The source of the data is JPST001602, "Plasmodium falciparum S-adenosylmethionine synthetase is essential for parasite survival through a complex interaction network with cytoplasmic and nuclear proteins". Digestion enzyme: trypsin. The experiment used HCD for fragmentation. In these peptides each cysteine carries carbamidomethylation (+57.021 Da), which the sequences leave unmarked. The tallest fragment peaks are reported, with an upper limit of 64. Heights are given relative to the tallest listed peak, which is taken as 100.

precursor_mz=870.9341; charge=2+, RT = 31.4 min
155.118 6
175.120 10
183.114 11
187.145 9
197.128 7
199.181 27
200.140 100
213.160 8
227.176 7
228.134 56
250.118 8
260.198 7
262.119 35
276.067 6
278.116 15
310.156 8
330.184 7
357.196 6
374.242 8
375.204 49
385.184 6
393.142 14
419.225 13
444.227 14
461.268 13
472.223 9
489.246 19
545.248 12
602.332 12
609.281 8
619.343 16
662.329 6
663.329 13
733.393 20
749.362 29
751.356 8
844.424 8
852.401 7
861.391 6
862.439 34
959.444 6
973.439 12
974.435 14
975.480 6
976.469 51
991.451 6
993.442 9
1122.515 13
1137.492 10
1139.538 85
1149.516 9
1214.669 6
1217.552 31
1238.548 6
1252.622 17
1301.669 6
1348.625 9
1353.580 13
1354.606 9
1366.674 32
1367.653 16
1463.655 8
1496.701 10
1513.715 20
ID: NLFNIYNENGTSNIK (confidence 99%)
Modifications: none
Monoisotopic mass: 1739.8479 Da
Precursor mass error: +3.3 ppm
Share of listed intensity explained: 63%
Backbone bonds with an ion: 11 of 14
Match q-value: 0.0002
Precursor neutral mass: 1739.854 Da
Order not fixed by the main ion series: N1-L2, G10-T11, I14-K15
Peak identities: 200.140 a_2, 228.134 b_2, 250.118 internal YN-CO, 260.198 y_2, 262.119 internal FN, 278.116 internal YN, 357.196 b_3-H2O, 374.242 y_3, 375.204 b_3, 461.268 y_4, 472.223 b_4-NH3, 489.246 b_4, 602.332 b_5, 619.343 y_6, 733.393 y_7, 844.424 y_8-H2O, 862.439 y_8, 959.444 y_9-NH3, 976.469 y_9, 991.451 b_8-NH3, 1122.515 b_9, 1139.538 y_10, 1252.622 y_11, 1366.674 y_12, 1463.655 b_13-H2O, 1496.701 y_13-NH3, 1513.715 y_13